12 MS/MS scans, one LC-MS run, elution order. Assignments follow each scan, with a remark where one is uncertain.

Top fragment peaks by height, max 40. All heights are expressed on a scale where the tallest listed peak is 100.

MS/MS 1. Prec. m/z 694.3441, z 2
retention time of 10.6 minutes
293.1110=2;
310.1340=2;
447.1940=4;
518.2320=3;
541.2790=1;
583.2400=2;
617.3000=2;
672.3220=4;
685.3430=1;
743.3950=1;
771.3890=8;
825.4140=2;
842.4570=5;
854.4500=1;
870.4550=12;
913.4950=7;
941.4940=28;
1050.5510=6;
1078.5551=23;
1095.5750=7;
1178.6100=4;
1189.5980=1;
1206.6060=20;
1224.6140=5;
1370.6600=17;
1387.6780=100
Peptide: RQQQMVVAHQY
Confidence: 99%
Molecular formula: C59H94N20O17S | Mass error: -6.5 ppm | Matched intensity: 87% | From protein: Tensin-3 (TNS3, Q68CZ2) | Order not shown by the fragments: R1-Q4
Fragment annotation:
| m/z | ion |
|---|---|
| 310.1340 | y2 |
| 447.1940 | y3 |
| 518.2320 | y4 |
| 617.3000 | y5 |
| 541.2790 | b4 |
| 672.3220 | b5 |
| 771.3890 | b6 |
| 870.4550 | b7 |
| 941.4940 | b8 |
| 1078.5551 | b9 |
| 1206.6060 | b10 |
| 293.1110 | y2-NH3 |
| 743.3950 | a6 |
| 842.4570 | a7 |
| 913.4950 | a8 |
| 1050.5510 | a9 |
| 1178.6100 | a10 |
| 685.3430 | prec-H2O++ |
| 1387.6780 | prec |

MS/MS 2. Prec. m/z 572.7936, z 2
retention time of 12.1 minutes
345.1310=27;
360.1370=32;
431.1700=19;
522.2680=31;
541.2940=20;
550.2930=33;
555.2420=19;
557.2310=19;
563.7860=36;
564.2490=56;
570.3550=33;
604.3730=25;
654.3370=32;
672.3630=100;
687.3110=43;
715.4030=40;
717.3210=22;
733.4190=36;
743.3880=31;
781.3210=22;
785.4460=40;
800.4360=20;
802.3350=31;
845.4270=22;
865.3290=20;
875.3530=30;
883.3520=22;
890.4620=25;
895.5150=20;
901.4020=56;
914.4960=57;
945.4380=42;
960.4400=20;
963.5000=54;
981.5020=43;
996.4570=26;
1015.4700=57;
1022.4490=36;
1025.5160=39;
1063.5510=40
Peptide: TEELKAKYY
Confidence: 99%
Molecular formula: C53H81N11O17 | Mass error: -7.5 ppm | Matched intensity: 34% | From protein: Guanylate-binding protein 5 (GBP5, Q96PP8) | Order not shown by the fragments: L4-A6
Fragment annotation:
| m/z | ion |
|---|---|
| 345.1310 | y2 |
| 785.4460 | y6 |
| 914.4960 | y7 |
| 522.2680 | y8++ |
| 360.1370 | b3 |
| 672.3630 | b6 |
| 800.4360 | b7 |
| 963.5000 | b8 |
| 1025.5160 | y8-H2O |
| 654.3370 | b6-H2O |
| 563.7860 | prec-H2O++ |

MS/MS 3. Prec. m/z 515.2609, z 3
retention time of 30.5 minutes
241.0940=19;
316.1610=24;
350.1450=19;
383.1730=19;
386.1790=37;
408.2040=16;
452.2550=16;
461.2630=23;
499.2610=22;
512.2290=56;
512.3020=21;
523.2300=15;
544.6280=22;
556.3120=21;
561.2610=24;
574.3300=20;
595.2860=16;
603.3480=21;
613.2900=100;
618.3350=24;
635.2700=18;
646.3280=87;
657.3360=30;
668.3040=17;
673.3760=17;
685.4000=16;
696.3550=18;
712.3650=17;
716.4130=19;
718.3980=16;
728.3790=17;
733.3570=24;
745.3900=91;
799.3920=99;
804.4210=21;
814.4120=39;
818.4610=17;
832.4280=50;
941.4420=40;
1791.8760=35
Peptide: NDRIFVSVTNEHL
Confidence: 99%
Molecular formula: C67H106N20O22 | Mass error: -11.8 ppm | Matched intensity: 50% | From protein: Tumor necrosis factor ligand superfamily member 10 (TNFSF10, P50591) | Order not shown by the fragments: N1-R3, T9-L13
Fragment annotation:
| m/z | ion |
|---|---|
| 613.2900 | y5 |
| 712.3650 | y6 |
| 799.3920 | y7 |
| 386.1790 | b3 |
| 499.2610 | b4 |
| 646.3280 | b5 |
| 745.3900 | b6 |
| 832.4280 | b7 |
| 595.2860 | y5-H2O |
| 728.3790 | b6-NH3 |
| 814.4120 | b7-H2O |
| 408.2040 | b7-NH3++ |
| 618.3350 | a5 |

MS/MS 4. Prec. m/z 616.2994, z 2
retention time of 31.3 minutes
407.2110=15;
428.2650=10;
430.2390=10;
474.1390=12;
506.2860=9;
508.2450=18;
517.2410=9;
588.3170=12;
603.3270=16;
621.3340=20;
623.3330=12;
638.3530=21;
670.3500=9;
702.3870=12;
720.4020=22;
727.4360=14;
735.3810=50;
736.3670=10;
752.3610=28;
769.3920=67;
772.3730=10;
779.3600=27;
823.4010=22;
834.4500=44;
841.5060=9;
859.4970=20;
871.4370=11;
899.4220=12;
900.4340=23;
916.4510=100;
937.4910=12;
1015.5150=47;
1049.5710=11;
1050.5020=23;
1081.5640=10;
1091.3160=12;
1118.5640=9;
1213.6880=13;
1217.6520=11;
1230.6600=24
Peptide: SEVFMKTLNY
Confidence: 99%
Molecular formula: C56H86N12O17S | Mass error: -9.1 ppm | Matched intensity: 46% | From protein: DNA-directed RNA polymerase II subunit RPB4 (POLR2D, O15514) | Order not shown by the fragments: S1-E2, K6-T7, L8-N9
Fragment annotation:
| m/z | ion |
|---|---|
| 638.3530 | y5 |
| 769.3920 | y6 |
| 916.4510 | y7 |
| 1015.5150 | y8 |
| 508.2450 | y8++ |
| 823.4010 | b7 |
| 1050.5020 | b9 |
| 621.3340 | y5-NH3 |
| 752.3610 | y6-NH3 |
| 899.4220 | y7-NH3 |
| 517.2410 | b9-NH3++ |
| 407.2110 | internal-FMK |

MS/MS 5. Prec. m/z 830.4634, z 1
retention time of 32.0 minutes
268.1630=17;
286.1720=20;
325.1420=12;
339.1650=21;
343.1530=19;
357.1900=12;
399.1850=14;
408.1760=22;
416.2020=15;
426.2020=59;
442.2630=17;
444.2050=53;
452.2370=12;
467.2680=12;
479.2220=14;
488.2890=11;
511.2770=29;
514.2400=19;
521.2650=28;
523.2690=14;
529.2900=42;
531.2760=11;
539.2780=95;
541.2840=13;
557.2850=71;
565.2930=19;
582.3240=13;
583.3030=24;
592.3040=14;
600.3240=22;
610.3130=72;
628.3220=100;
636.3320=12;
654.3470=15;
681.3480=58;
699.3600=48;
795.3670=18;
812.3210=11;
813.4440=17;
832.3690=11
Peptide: SPSATLAAL
Confidence: 99%
Molecular formula: C36H63N9O13 | Mass error: +1.9 ppm | Matched intensity: 67% | From protein: Probable E3 ubiquitin-protein ligase HECTD4 (HECTD4, Q9Y4D8) | Order not shown by the fragments: S1-A4
Fragment annotation:
| m/z | ion |
|---|---|
| 488.2890 | y5 |
| 343.1530 | b4 |
| 444.2050 | b5 |
| 557.2850 | b6 |
| 628.3220 | b7 |
| 699.3600 | b8 |
| 325.1420 | b4-H2O |
| 426.2020 | b5-H2O |
| 539.2780 | b6-H2O |
| 610.3130 | b7-H2O |
| 681.3480 | b8-H2O |
| 416.2020 | a5 |
| 529.2900 | a6 |
| 600.3240 | a7 |
| 813.4440 | prec-NH3 |
| 268.1630 | internal-ATL-H2O |
| 286.1720 | internal-ATL |
| 541.2840 | internal-PSATLA |

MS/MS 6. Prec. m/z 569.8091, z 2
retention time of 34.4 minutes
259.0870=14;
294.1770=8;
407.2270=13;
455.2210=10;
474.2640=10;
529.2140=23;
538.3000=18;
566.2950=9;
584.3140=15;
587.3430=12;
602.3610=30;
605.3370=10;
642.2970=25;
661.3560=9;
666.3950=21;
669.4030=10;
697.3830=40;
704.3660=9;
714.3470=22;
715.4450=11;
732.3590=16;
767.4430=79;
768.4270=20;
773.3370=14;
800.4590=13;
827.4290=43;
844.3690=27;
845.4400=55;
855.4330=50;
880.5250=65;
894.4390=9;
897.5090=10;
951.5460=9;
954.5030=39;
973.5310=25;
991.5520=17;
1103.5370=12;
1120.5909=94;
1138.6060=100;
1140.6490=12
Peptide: EEITKMLKF
Confidence: 99%
Molecular formula: C52H87N11O15S | Mass error: -5.9 ppm | Matched intensity: 49% | From protein: Cysteine protease ATG4C (ATG4C, Q96DT6) | Order not shown by the fragments: none
Fragment annotation:
| m/z | ion |
|---|---|
| 294.1770 | y2 |
| 538.3000 | y4 |
| 666.3950 | y5 |
| 767.4430 | y6 |
| 880.5250 | y7 |
| 259.0870 | b2 |
| 732.3590 | b6 |
| 845.4400 | b7 |
| 973.5310 | b8 |
| 991.5520 | y8-H2O |
| 714.3470 | b6-H2O |
| 827.4290 | b7-H2O |
| 704.3660 | a6 |
| 1138.6060 | prec |
| 474.2640 | internal-ITKM |

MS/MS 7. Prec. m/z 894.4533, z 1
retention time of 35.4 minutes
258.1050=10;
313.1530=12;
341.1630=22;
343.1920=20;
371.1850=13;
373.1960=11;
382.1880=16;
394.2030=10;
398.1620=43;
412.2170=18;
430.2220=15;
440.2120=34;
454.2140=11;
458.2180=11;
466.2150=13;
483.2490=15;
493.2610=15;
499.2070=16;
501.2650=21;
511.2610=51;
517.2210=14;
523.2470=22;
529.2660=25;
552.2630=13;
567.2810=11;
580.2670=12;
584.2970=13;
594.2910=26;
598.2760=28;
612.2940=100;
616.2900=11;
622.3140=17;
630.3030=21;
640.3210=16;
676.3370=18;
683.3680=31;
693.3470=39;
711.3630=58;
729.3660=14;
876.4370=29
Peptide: AEGISATVF
Confidence: 99%
Molecular formula: C40H63N9O14 | Mass error: -3.8 ppm | Matched intensity: 36% | From protein: BTB/POZ domain-containing protein KCTD20 (KCTD20, Q7Z5Y7) | Order not shown by the fragments: A1-G3, A6-T7
Fragment annotation:
| m/z | ion |
|---|---|
| 258.1050 | b3 |
| 371.1850 | b4 |
| 458.2180 | b5 |
| 630.3030 | b7 |
| 729.3660 | b8 |
| 440.2120 | b5-H2O |
| 612.2940 | b7-H2O |
| 711.3630 | b8-H2O |
| 343.1920 | a4 |
| 430.2220 | a5 |
| 876.4370 | prec-H2O |

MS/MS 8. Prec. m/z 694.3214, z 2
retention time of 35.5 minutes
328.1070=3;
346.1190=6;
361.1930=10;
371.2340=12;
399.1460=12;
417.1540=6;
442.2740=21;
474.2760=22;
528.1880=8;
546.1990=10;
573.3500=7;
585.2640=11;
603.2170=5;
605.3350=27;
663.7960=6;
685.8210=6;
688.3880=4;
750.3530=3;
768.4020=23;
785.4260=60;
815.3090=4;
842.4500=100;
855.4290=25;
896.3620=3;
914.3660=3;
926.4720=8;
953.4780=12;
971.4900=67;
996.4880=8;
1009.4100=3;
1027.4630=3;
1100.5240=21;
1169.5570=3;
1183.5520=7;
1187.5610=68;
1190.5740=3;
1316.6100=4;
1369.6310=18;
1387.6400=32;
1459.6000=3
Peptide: AESEEGPDVLRW
Confidence: 99%
Molecular formula: C60H90N16O22 | Mass error: -9.6 ppm | Matched intensity: 79% | From protein: Protein transport protein Sec23B (SEC23B, Q15437) | Order not shown by the fragments: none
Fragment annotation:
| m/z | ion |
|---|---|
| 361.1930 | y2 |
| 474.2760 | y3 |
| 573.3500 | y4 |
| 688.3880 | y5 |
| 785.4260 | y6 |
| 842.4500 | y7 |
| 971.4900 | y8 |
| 1100.5240 | y9 |
| 1187.5610 | y10 |
| 1316.6100 | y11 |
| 417.1540 | b4 |
| 546.1990 | b5 |
| 603.2170 | b6 |
| 815.3090 | b8 |
| 914.3660 | b9 |
| 1027.4630 | b10 |
| 1183.5520 | b11 |
| 768.4020 | y6-NH3 |
| 953.4780 | y8-H2O |
| 1169.5570 | y10-H2O |
| 585.2640 | y10-H2O++ |
| 399.1460 | b4-H2O |
| 528.1880 | b5-H2O |
| 896.3620 | b9-H2O |
| 685.8210 | prec-NH3++ |
| 1387.6400 | prec |
| 328.1070 | internal-ESE-H2O |
| 346.1190 | internal-ESE |

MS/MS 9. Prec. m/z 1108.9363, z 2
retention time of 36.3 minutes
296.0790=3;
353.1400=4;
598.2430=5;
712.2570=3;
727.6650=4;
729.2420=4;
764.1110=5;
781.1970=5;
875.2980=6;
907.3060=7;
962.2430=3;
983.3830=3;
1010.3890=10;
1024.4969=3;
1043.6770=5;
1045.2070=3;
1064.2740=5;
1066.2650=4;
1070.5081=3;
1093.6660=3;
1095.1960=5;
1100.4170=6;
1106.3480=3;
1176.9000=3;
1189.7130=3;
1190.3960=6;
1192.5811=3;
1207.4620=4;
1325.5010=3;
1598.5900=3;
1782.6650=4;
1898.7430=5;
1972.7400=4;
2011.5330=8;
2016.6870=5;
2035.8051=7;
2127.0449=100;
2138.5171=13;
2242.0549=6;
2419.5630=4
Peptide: NGFGNDGSNFGGGGSYNDFGNY
Confidence: 60%
Also possible: something else - 40%
Fragment annotation:
| m/z | ion |
|---|---|
| 353.1400 | y3 |
| 1207.4620 | y12 |
| 1898.7430 | y19 |
| 1010.3890 | b10 |
| 1325.5010 | b15 |
| 2035.8051 | b21 |
| 712.2570 | y6-NH3 |
| 875.2980 | y7-NH3 |
| 1190.3960 | y12-NH3 |
| 1100.4170 | prec-NH3++ |

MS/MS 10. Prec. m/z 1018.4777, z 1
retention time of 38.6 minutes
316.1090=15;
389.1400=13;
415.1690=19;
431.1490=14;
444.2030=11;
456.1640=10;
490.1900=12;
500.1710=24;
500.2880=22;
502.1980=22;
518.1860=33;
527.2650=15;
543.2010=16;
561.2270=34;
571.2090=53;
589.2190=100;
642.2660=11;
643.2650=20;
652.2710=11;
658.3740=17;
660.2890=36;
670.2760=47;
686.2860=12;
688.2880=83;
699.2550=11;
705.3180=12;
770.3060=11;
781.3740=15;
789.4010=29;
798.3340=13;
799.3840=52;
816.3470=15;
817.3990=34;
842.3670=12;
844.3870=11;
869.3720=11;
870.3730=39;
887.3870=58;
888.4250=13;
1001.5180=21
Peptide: SWDEAVQAL
Confidence: 99%
Molecular formula: C45H67N11O16 | Mass error: -6.2 ppm | Matched intensity: 60% | From protein: Gem-associated protein 5 (GEMIN5, Q8TEQ6) | Order not shown by the fragments: S1-D3
Fragment annotation:
| m/z | ion |
|---|---|
| 389.1400 | b3 |
| 518.1860 | b4 |
| 589.2190 | b5 |
| 688.2880 | b6 |
| 816.3470 | b7 |
| 887.3870 | b8 |
| 500.1710 | b4-H2O |
| 571.2090 | b5-H2O |
| 670.2760 | b6-H2O |
| 798.3340 | b7-H2O |
| 869.3720 | b8-H2O |
| 870.3730 | b8-NH3 |
| 490.1900 | a4 |
| 561.2270 | a5 |
| 660.2890 | a6 |
| 316.1090 | internal-DEA |
| 431.1490 | internal-WDE |

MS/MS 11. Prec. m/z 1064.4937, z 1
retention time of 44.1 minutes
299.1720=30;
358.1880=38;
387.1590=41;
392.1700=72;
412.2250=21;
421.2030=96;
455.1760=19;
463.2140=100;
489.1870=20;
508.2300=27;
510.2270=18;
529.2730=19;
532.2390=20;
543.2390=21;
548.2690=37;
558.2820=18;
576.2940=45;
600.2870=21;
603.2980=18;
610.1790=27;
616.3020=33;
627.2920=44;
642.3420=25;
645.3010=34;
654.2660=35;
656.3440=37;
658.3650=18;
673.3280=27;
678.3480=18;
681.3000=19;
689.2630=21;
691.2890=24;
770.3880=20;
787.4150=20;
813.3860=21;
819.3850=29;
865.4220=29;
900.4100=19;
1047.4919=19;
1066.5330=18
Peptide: AEWLGSPASF
Confidence: 90%
Molecular formula: C50H69N11O15 | Mass error: -10.4 ppm | Matched intensity: 16% | From protein: Protein FAM161B (FAM161B, Q96MY7) | Order not shown by the fragments: A1-W3, L4-G5, P7-F10
Fragment annotation:
| m/z | ion |
|---|---|
| 421.2030 | y4 |
| 508.2300 | y5 |
| 678.3480 | y7 |
| 387.1590 | b3 |
| 1047.4919 | prec-NH3 |

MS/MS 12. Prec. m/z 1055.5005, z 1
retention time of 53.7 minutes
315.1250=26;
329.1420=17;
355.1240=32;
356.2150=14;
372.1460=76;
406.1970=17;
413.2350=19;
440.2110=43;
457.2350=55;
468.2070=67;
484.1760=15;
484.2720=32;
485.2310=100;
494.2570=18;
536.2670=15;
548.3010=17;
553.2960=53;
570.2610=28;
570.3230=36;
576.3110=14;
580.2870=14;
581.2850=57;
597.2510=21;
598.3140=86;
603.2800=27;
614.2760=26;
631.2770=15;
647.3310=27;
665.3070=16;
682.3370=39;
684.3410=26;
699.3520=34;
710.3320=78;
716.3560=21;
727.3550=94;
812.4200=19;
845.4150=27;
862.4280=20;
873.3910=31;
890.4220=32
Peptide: NEAGLLEYF
Confidence: 99%
Molecular formula: C49H70N10O16 | Mass error: -3.7 ppm | Matched intensity: 68% | From protein: Oxysterol-binding protein-related protein 11 (OSBPL11, Q9BXB4) | Order not shown by the fragments: N1-E2
Fragment annotation:
| m/z | ion |
|---|---|
| 329.1420 | y2 |
| 684.3410 | y5 |
| 812.4200 | y7 |
| 315.1250 | b3 |
| 372.1460 | b4 |
| 485.2310 | b5 |
| 598.3140 | b6 |
| 727.3550 | b7 |
| 890.4220 | b8 |
| 355.1240 | b4-NH3 |
| 468.2070 | b5-NH3 |
| 580.2870 | b6-H2O |
| 581.2850 | b6-NH3 |
| 710.3320 | b7-NH3 |
| 873.3910 | b8-NH3 |
| 457.2350 | a5 |
| 570.3230 | a6 |
| 699.3520 | a7 |
| 862.4280 | a8 |
| 356.2150 | internal-LLE |
| 406.1970 | internal-LEY |
| 413.2350 | internal-GLLE |

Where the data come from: The analysed material came from Homo sapiens. The study maps the HLA class I immunopeptidome of mesothelioma to find candidate vaccine antigens such as cancer-testis antigens, endogenous retrovirus peptides and modified peptides. This deposit holds four pleural effusion cell samples, one per patient with epithelioid mesothelioma, each analysed once; there is no control group. Recorded for this sample: material: pleural effusion cells; clinical group: epithelioid malignant pleural mesothelioma; extract: HLA class I peptides (W6/32 immunoprecipitation). A protease was not used on the sample before the peptides were measured. Spectra from Bruker Daltonics timsTOF series.